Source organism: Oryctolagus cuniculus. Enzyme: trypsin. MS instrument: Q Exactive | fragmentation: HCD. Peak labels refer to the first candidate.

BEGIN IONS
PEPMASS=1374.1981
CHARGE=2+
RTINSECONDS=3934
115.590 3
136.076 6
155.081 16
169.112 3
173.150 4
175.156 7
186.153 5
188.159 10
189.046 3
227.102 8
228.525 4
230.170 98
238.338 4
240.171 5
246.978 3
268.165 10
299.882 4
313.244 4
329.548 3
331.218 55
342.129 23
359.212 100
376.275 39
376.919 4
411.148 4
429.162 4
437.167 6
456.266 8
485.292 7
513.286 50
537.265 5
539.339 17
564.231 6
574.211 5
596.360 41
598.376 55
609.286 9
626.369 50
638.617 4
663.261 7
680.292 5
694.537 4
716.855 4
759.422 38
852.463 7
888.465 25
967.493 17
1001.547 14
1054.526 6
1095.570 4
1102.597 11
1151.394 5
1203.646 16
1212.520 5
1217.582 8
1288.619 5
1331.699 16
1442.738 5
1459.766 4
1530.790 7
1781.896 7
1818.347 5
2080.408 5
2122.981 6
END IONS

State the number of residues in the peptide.
20 residues.

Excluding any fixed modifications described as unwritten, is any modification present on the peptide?
Yes, report a TMT 6/10/11-plex tag on the N-terminus and a TMT 6/10/11-plex tag on K20.

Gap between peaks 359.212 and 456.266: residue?
Observed difference: 97.054. Matching residue: proline (P). Residue mass: 97.053.

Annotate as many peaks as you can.
| m/z | ion |
|---|---|
| 376.28 | y(1) |
| 539.34 | y(2) |
| 596.36 | y(3) |
| 759.42 | y(4) |
| 888.47 | y(5) |
| 1001.55 | y(6) |
| 1102.60 | y(7) |
| 1203.65 | y(8) |
| 1331.70 | y(9) |
| 1459.77 | y(10) |
| 1530.79 | y(11) |
| 359.21 | b(1) |
| 456.27 | b(2) |
| 513.29 | b(3) |
| 626.37 | b(4) |
| 852.46 | b(6) |
| 967.49 | b(7) |
| 1054.53 | b(8) |
| 1217.58 | b(9) |
| 1288.62 | b(10) |
| 1442.74 | y(10)-NH3 |
| 331.22 | a(1) |
| 485.29 | a(3) |
| 598.38 | a(4) |
| 155.08 | internal PG |
| 227.10 | internal PE |
| 268.17 | internal PGL |
| 342.13 | internal PED |
| 429.16 | internal PEDS |
| 437.17 | internal DSYA |
| 609.29 | internal PGLPED |
| 663.26 | internal PEDSYA |
| 136.08 | imm Y |
| 230.17 | tag ion |

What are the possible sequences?
[TMT6plex]-EPGLPEDSYAQQTTLEYGYK[TMT6plex]
Reliability: very strong

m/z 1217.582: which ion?
You are looking at b(9) at m/z 1217.582, which corresponds to the first 9 residues (EPGLPEDSY), charge 1+.

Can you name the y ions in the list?
y1, y2, y3, y4, y5, y6, y7, y8, y9, y10 and y11.

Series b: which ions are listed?
b1, b2, b3, b4, b6, b7, b8, b9 and b10.

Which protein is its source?
Titin (titin, O97791), residues 677 to 696.